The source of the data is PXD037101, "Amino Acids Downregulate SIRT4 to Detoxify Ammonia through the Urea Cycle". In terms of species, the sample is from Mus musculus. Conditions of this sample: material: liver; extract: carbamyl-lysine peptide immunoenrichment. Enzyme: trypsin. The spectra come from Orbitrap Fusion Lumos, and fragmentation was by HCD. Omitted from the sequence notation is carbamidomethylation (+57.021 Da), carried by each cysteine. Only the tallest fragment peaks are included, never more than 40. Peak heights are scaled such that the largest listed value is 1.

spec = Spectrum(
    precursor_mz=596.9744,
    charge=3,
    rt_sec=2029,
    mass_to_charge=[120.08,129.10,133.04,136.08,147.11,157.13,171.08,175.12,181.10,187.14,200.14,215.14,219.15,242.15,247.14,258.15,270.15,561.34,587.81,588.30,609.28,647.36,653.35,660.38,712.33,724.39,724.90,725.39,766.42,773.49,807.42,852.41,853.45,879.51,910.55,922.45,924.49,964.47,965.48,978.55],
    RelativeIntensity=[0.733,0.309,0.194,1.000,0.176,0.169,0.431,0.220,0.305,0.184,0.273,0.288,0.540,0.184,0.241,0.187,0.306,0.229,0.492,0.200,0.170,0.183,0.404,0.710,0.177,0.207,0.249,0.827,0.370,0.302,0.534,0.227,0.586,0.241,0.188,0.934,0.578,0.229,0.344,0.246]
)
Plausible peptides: {"YCQLENAHLVVVTSR": "high, 90%"}
Explained intensity: 22%
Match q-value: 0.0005
Species: Mus musculus
Residues the ladder does not order: Y1-A7, L9-V10, V11-S14
Identified fragments: 133.04 (imm C(cam)), 136.08 (imm Y), 175.12 (y1), 561.34 (y5), 660.38 (y12-H2O²⁺), 724.90 (y13-NH3²⁺), 773.49 (y7), 910.55 (y8)